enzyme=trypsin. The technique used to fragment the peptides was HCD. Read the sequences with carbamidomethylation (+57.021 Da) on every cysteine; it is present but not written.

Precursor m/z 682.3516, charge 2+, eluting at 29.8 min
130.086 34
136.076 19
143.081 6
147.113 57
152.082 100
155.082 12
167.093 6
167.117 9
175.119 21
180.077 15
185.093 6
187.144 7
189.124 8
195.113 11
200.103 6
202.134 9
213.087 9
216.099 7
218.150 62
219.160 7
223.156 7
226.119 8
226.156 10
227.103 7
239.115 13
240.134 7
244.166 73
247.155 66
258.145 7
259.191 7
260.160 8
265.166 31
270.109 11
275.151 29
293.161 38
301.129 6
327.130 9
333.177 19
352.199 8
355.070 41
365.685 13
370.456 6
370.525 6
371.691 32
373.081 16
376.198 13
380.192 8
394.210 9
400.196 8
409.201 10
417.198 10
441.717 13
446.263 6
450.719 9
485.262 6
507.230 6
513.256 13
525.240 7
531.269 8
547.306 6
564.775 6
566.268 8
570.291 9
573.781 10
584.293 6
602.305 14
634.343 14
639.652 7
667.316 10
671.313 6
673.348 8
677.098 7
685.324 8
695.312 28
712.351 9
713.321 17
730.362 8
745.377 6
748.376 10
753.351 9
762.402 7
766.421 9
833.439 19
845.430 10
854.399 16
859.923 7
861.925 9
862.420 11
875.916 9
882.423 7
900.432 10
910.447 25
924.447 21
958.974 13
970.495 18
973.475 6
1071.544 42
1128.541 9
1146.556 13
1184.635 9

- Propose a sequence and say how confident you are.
  (ac)-HLTHAQSTLDAK
How sure: confident

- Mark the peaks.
  130.086 -> y1-NH3, 147.113 -> y1, 152.082 -> a1, 180.077 -> b1, 200.103 -> int. AQ, 216.099 -> int. QS, 218.150 -> y2, 239.115 -> int. TH, 265.166 -> a2, 275.151 -> b2-H2O, 293.161 -> b2, 333.177 -> y3, 352.199 -> int. LTH, 365.685 -> b6^2, 376.198 -> b3-H2O, 394.210 -> b3, 400.196 -> b7-H2O^2, 409.201 -> b7^2, 417.198 -> int. STLD, 446.263 -> y4, 450.719 -> b8-H2O^2, 513.256 -> b4-H2O, 531.269 -> b4, 547.306 -> y5, 564.775 -> b10-H2O^2, 573.781 -> b10^2, 584.293 -> b5-H2O, 602.305 -> b5, 634.343 -> y6, 673.348 -> precursor-H2O^2, 712.351 -> b6-H2O, 730.362 -> b6, 745.377 -> y7-NH3, 762.402 -> y7, 833.439 -> y8, 900.432 -> b8-H2O, 970.495 -> y9, 1071.544 -> y10, 1128.541 -> b10-H2O, 1146.556 -> b10, 1184.635 -> y11

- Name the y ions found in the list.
  y1, y2, y3, y4, y5, y6, y7, y8, y9, y10 and y11.

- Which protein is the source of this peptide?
  3-beta-hydroxysteroid-Delta(8),Delta(7)-isomerase (EBP, Q15125), residues 210 to 221.

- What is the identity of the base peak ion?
  m/z 152.082, ion a1, the first residue (H), charge 1+, minus CO.

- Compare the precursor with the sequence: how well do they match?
  The calculated m/z is 682.3519, so the error is -0.4 ppm.